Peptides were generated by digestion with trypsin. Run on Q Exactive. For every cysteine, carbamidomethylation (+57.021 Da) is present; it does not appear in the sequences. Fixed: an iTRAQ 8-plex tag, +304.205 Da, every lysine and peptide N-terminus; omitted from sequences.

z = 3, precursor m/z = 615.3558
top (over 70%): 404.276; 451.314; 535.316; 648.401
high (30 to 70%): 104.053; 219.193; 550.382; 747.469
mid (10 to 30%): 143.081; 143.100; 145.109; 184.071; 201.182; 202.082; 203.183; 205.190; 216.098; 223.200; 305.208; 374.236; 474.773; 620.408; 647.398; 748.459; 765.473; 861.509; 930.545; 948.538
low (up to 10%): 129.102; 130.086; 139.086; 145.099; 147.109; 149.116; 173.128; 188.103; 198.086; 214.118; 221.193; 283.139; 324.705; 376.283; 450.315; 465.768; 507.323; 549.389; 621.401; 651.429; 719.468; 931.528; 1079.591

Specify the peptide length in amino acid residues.
It has 11 residues.

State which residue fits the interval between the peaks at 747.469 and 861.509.
The gap amounts to 114.040; the matching residue is asparagine (N) at residue mass 114.043.

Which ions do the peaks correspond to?
451.314 (y1) | 550.382 (y2) | 651.429 (y3) | 765.473 (y4) | 404.276 (b1) | 535.316 (b2) | 648.401 (b3) | 747.469 (b4) | 861.509 (b5) | 948.538 (b6) | 374.236 (y4-H2O^2) | 376.283 (a1) | 507.323 (a2) | 620.408 (a3) | 719.468 (a4) | 184.071 (NS-H2O internal) | 188.103 (NT-CO internal) | 198.086 (NT-H2O internal) | 202.082 (NS internal) | 214.118 (VN internal) | 216.098 (NT internal) | 104.053 (M immonium) | 305.208 (tag ion)

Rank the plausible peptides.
{"VMLVNSMNTVK": "confident, 99%"}

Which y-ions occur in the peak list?
y1, y2, y3 and y4.

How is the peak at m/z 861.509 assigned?
The ion at m/z 861.509 is b5, corresponding to the first 5 residues (VMLVN), charge 1+.